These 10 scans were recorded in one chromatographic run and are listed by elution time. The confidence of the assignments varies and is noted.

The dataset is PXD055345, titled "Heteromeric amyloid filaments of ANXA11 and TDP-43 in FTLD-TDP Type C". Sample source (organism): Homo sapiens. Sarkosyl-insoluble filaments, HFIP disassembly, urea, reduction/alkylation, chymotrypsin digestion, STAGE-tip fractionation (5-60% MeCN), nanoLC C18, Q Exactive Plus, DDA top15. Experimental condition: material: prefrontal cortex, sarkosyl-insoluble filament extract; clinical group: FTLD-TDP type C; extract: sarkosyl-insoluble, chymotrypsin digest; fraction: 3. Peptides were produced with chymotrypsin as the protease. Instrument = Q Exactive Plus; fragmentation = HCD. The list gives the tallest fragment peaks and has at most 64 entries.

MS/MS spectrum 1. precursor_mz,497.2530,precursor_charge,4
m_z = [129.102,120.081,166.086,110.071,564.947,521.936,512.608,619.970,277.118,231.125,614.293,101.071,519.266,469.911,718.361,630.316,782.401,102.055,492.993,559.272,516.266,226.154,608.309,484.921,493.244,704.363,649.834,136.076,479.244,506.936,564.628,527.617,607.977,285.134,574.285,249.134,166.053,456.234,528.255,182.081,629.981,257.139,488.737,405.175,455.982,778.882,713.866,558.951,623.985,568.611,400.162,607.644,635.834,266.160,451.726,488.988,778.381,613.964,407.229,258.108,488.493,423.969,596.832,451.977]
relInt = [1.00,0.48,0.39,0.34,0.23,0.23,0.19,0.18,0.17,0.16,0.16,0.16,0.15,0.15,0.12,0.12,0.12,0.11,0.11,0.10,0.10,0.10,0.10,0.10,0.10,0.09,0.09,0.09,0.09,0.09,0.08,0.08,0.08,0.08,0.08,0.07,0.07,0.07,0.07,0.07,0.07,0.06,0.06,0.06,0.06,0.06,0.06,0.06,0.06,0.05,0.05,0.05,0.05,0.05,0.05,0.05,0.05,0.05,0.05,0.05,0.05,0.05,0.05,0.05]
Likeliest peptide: KHFDKDKSGRLNHQEF (0.90)
Theoretical neutral mass: 1984.9868 Da
Neutral mass: 1984.983 Da
Peak annotations: 101.071 [Q immonium]; 102.055 [E immonium]; 110.071 [H immonium]; 120.081 [F immonium]; 166.086 [y1]; 249.134 [b2-NH3]; 266.160 [b2]; 277.118 [y2-H2O]; 400.162 [int(HFD)]; 405.175 [y3-H2O]; 492.993 [precursor-NH3 4+]; 493.244 [precursor-NH3 4+ 13C]; 521.936 [b13 3+]; 528.255 [b4]; 564.628 [b14 3+]; 574.285 [y14 3+]; 607.644 [b15 3+]; 607.977 [b15 3+ 13C]; 608.309 [y10 2+]; 619.970 [y15 3+]; 778.381 [y13-H2O 2+]; 778.882 [y13-NH3 2+]; 782.401 [b13 2+]

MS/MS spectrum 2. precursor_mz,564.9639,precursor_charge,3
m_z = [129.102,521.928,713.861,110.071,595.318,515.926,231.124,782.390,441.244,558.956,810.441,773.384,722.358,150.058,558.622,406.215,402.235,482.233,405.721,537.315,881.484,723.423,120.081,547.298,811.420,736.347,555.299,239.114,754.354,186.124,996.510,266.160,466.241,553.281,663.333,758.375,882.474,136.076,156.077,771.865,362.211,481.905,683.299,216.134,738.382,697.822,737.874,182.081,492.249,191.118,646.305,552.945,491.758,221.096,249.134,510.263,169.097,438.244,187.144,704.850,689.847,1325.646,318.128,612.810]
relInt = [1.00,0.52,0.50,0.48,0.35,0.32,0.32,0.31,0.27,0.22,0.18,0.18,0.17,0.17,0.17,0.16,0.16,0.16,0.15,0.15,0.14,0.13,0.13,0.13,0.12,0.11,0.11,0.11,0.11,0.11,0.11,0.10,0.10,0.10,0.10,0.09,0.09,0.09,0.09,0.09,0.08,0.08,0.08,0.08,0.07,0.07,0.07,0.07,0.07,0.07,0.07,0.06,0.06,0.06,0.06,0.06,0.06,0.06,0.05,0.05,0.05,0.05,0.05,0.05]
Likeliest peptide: unassigned
Neutral mass: 1691.870 Da

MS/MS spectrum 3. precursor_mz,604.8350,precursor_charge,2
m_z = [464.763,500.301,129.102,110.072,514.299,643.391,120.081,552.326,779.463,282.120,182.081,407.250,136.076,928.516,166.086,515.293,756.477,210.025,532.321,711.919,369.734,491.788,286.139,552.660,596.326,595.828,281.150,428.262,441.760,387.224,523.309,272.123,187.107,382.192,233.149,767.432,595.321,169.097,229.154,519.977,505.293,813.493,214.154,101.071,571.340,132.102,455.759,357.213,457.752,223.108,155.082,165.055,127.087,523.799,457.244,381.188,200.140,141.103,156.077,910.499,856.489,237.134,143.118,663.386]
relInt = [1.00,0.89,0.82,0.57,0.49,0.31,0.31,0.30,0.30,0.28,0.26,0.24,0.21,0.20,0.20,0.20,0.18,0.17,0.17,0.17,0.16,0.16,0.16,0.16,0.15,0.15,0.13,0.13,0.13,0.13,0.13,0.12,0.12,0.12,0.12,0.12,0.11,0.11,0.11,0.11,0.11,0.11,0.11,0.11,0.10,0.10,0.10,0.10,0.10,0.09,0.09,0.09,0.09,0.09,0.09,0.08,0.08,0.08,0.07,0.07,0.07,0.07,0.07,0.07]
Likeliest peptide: RASLSKLGDVY (0.99)
Theoretical neutral mass: 1207.6561 Da
Neutral mass: 1207.655 Da
Peak annotations: 136.076 [Y immonium]; 182.081 [y1]; 272.123 [int(GDV)]; 281.150 [y2]; 286.139 [int(LGD)]; 369.734 [b7-H2O 2+]; 407.250 [b8 2+]; 428.262 [b4]; 455.759 [b9-H2O 2+]; 464.763 [b9 2+]; 505.293 [b10-H2O 2+]; 514.299 [b10 2+]; 515.293 [b5]; 595.828 [precursor-H2O 2+]; 596.326 [precursor-NH3 2+]; 643.391 [b6]; 756.477 [b7]; 813.493 [b8]; 928.516 [b9]

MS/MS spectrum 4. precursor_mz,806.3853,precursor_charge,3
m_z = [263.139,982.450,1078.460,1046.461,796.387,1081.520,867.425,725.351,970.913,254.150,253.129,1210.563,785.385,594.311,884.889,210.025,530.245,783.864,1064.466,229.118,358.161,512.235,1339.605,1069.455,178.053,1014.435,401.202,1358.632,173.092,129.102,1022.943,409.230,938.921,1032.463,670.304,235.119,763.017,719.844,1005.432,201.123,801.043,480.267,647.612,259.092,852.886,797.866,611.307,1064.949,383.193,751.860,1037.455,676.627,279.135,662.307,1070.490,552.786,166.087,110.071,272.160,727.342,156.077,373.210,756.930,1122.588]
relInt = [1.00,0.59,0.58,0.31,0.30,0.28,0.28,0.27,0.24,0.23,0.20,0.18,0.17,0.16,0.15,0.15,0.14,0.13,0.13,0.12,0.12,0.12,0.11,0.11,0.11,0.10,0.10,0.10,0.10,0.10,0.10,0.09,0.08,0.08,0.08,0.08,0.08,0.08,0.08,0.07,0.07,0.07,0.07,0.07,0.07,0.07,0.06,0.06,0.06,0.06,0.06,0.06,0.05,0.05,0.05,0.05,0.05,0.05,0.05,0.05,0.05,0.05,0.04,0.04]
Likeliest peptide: none found
Neutral mass: 2416.134 Da

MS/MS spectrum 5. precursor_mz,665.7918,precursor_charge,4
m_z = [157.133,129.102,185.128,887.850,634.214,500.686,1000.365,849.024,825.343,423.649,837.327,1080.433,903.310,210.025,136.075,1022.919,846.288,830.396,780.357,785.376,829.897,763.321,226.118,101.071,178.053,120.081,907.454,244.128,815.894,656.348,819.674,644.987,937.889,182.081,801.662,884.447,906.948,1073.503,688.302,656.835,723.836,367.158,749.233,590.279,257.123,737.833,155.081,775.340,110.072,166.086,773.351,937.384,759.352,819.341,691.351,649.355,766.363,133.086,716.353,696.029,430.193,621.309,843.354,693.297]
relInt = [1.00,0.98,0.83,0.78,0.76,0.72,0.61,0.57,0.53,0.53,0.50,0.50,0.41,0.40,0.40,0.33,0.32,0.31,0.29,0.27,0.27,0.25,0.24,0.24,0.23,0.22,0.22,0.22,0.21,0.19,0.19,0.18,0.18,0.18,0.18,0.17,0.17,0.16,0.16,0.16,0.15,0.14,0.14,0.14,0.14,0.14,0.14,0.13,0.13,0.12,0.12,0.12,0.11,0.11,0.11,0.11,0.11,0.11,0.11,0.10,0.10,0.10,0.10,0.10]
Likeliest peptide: unidentified
Neutral mass: 2659.138 Da

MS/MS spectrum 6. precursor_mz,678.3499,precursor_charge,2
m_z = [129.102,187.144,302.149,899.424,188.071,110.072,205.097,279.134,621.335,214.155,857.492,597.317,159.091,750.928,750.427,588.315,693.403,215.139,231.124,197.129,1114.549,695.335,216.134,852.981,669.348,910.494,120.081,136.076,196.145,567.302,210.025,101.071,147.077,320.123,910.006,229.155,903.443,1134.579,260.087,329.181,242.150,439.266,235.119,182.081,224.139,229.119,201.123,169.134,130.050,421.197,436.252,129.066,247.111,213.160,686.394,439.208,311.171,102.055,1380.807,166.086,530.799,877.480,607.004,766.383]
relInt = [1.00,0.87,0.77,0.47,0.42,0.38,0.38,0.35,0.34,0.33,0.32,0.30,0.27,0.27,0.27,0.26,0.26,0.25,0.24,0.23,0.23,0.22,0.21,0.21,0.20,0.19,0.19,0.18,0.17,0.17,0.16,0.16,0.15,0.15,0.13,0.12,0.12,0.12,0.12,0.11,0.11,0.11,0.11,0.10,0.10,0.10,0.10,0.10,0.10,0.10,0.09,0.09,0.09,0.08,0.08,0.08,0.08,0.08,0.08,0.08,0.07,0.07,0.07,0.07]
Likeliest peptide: QISKPPLQSGDW (0.90)
Theoretical neutral mass: 1354.6881 Da
Neutral mass: 1354.685 Da
Peak annotations: 101.071 [a1]; 159.091 [W immonium]; 205.097 [y1]; 214.155 [a2]; 224.139 [b2-H2O]; 242.150 [b2]; 260.087 [int(SGD)]; 311.171 [b3-H2O]; 320.123 [y2]; 329.181 [b3]; 436.252 [int(PPLQ)]; 439.266 [b4-H2O]; 567.302 [b11-H2O 2+]; 669.348 [precursor-H2O 2+]; 899.424 [y8]; 1114.549 [y10]; 1134.579 [b11-NH3]

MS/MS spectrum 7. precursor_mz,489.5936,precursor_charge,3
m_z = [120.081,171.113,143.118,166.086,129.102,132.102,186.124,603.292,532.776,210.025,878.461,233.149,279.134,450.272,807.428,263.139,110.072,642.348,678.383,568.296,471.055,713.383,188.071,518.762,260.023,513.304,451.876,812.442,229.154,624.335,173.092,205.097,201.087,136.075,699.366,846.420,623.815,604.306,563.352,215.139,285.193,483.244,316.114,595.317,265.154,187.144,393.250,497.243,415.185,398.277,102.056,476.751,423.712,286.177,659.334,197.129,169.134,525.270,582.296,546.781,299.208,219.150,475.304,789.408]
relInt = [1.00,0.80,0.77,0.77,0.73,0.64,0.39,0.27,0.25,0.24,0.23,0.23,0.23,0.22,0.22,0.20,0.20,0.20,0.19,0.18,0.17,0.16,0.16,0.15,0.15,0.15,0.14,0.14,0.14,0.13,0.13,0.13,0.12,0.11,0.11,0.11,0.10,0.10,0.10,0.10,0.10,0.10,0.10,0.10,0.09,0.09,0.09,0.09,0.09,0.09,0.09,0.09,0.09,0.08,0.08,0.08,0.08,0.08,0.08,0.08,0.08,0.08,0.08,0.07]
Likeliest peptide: unknown
Neutral mass: 1465.759 Da

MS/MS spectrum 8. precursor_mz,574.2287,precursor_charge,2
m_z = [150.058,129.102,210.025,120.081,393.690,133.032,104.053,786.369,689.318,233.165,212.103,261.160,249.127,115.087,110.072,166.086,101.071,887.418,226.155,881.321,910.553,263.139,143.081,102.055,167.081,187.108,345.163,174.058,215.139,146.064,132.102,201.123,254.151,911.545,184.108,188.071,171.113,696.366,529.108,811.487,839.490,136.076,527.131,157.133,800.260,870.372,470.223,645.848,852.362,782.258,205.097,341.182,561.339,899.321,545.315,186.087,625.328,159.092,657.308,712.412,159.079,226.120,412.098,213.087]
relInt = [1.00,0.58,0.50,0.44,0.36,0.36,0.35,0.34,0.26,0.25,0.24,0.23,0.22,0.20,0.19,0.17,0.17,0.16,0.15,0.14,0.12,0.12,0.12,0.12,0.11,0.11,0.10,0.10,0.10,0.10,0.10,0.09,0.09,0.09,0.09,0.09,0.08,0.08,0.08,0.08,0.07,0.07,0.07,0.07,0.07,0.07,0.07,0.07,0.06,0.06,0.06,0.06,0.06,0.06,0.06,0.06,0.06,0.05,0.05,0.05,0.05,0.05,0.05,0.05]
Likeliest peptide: no confident match
Neutral mass: 1146.443 Da

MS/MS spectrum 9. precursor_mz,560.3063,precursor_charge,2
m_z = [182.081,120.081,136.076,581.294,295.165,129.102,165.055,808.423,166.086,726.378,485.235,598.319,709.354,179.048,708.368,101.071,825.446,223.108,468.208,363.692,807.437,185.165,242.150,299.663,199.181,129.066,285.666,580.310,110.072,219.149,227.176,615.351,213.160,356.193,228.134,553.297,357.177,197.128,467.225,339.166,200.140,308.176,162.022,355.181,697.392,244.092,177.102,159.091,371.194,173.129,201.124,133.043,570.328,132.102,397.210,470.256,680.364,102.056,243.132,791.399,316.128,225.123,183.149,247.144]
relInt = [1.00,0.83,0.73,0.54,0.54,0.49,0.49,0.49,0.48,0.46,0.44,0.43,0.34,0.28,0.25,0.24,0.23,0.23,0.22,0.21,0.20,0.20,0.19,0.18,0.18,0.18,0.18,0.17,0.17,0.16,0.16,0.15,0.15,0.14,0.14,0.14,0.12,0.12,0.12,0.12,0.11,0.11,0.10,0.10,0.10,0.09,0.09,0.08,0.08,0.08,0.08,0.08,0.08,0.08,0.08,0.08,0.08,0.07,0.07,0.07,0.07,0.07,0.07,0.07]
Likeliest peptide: QLENIQVLY (0.99)
Theoretical neutral mass: 1118.5972 Da
Neutral mass: 1118.598 Da
Peak annotations: 101.071 [a1]; 102.056 [E immonium]; 136.076 [Y immonium]; 182.081 [y1]; 185.165 [int(VL-CO)]; 200.140 [int(NI-CO)]; 213.160 [int(VL)]; 225.123 [b2-NH3]; 228.134 [int(NI)]; 242.150 [b2]; 243.132 [int(LE)]; 244.092 [int(EN)]; 295.165 [y2]; 339.166 [int(LEN-H2O)]; 356.193 [int(NIQ)]; 357.177 [int(LEN)]; 371.194 [b3]; 467.225 [b4-H2O]; 468.208 [b4-NH3]; 485.235 [b4]; 570.328 [a5]; 580.310 [b5-H2O]; 581.294 [b5-NH3]; 598.319 [b5]; 708.368 [b6-H2O]; 709.354 [b6-NH3]; 726.378 [b6]; 807.437 [b7-H2O]; 808.423 [b7-NH3]; 825.446 [b7]

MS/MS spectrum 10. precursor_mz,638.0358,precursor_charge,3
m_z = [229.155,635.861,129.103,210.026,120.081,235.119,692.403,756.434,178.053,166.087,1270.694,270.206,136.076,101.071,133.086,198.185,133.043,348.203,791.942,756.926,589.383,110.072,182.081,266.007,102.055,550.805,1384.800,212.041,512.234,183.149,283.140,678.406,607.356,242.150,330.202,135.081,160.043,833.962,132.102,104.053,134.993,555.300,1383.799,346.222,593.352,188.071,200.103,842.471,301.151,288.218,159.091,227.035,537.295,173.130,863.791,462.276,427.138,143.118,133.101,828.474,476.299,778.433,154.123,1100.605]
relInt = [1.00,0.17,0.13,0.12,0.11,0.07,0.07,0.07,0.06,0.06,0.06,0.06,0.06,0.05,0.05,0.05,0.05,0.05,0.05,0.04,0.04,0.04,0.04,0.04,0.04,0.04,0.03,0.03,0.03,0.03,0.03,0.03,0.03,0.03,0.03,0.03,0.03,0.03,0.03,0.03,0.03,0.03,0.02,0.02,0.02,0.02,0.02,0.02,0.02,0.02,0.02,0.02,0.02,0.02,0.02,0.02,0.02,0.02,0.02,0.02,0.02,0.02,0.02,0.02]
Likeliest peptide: unassigned
Neutral mass: 1911.086 Da